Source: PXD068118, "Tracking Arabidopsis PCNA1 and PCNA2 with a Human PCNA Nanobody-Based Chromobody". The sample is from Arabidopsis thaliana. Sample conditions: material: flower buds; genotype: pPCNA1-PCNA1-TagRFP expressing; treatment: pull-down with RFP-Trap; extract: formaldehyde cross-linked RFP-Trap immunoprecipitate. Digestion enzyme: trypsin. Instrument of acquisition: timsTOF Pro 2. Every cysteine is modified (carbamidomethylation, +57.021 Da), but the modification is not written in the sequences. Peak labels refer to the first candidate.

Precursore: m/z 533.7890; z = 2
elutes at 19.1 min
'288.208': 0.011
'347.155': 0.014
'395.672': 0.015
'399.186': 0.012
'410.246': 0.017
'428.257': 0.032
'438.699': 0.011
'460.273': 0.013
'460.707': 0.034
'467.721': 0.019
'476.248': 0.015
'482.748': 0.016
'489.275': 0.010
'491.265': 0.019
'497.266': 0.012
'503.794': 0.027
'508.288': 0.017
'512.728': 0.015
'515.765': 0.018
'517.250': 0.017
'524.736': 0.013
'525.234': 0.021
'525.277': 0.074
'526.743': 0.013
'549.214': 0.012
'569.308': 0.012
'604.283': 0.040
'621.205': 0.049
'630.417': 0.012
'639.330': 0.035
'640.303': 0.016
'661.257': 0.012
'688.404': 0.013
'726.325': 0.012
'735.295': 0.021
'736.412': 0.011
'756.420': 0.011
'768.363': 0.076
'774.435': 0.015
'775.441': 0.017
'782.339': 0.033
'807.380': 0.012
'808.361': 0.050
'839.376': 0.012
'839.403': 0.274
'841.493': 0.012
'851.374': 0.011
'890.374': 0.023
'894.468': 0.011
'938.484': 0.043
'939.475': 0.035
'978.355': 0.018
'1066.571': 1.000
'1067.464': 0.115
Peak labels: 1066.571: prec; 839.403: y7; 768.363: y6; 525.277: prec-17^2; 938.484: y8; 639.330: y5; 428.257: b4; 491.265: y4-17; 508.288: y4; 410.246: b4-18; 288.208: y2
Best hit: KVAEMGYIR (confidence 99%)
PTMs: none
Calculated monoisotopic mass: 1065.5641 Da
Precursor mass error: -0.6 ppm
Explained intensity: 65%
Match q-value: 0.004
Specificity: one end was not made by the enzyme
Residues the ladder does not order: G6-Y7, I8-R9